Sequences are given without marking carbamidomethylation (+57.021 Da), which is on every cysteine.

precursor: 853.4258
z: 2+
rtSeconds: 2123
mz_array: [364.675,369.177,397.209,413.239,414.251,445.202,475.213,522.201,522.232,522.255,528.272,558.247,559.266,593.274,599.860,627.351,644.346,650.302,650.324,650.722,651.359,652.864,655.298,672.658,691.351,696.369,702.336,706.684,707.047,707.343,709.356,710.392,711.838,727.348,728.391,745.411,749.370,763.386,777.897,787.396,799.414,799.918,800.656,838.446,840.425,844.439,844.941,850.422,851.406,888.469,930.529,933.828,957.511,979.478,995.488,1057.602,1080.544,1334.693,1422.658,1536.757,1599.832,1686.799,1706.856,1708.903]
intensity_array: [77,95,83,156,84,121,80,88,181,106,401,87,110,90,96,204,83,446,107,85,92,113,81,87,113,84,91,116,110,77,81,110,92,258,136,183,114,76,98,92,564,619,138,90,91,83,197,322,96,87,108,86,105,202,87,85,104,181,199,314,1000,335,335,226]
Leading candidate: AVIEDVTQTVGANTCK
How sure: 99%
Alternative assignments: none
Elemental formula: C70H120N20O27S
Precursor error: +1.1 ppm
Cleavages seen: 10 of 15
Assigned peaks: [(413.239, "b4"), (522.232, "y4"), (528.272, "b5"), (593.274, "y5"), (627.351, "b6"), (650.302, "y6"), (710.392, "b7-H2O"), (711.838, "y13++"), (728.391, "b7"), (749.370, "y7"), (838.446, "b8-H2O"), (844.439, "precursor-H2O++"), (850.422, "y8"), (957.511, "b9"), (1422.658, "y13")]

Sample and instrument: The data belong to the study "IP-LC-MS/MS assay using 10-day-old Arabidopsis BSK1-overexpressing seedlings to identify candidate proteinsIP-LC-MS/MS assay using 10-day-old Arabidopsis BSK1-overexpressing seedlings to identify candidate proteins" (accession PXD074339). This sample is of Arabidopsis thaliana origin. Sample conditions: material: seedlings; time: 10 days; extract: anti-GFP immunoprecipitation. Peptides were produced with trypsin as the protease. Instrument: timsTOF Pro; fragmentation: CID.